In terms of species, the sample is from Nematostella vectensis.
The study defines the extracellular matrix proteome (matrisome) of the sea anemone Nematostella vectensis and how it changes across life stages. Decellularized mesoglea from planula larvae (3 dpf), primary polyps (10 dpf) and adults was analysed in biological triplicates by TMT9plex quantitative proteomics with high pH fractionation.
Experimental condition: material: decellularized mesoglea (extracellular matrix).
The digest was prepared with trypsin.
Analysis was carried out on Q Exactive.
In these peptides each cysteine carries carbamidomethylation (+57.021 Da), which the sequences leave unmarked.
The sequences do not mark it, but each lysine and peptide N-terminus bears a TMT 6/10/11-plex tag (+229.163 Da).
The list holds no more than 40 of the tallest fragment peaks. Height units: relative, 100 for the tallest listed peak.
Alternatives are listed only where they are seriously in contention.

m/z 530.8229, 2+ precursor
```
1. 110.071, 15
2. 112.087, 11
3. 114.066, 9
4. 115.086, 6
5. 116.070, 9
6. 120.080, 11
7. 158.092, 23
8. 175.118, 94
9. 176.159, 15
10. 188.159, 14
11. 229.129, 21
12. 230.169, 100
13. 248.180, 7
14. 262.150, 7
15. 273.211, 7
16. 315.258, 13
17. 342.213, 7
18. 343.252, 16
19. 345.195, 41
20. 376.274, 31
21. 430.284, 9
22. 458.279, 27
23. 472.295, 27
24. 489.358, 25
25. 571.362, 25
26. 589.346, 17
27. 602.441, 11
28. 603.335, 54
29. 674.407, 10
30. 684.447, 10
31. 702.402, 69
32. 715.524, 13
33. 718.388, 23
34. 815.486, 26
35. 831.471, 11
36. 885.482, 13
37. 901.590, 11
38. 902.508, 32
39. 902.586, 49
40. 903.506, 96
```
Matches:
1. IEMVIAR, fairly confident
2. LEMVLAR, doubtful
Leucine and isoleucine cannot be told apart here.
Modifications: only the fixed ones
Chemical formula: C44[13C]4H86N11[15N]O12S
Monoisotopic mass: 1059.6313 Da
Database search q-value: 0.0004
Observed mass: 1059.631 Da
Order not fixed by the main ion series: none
Assigned peaks for the leading candidate: 112.087 is imm(R-NH3), 158.092 is y(1)-NH3+, 175.118 is y(1)+, 229.129 is y(2)-NH3+, 230.169 is tag ion, 315.258 is a(1)+, 342.213 is y(3)-NH3+, 343.252 is b(1)+, 472.295 is b(2)+, 589.346 is y(5)+, 603.335 is b(3)+, 674.407 is a(4)+, 702.402 is b(4)+, 718.388 is y(6)+, 815.486 is b(5)+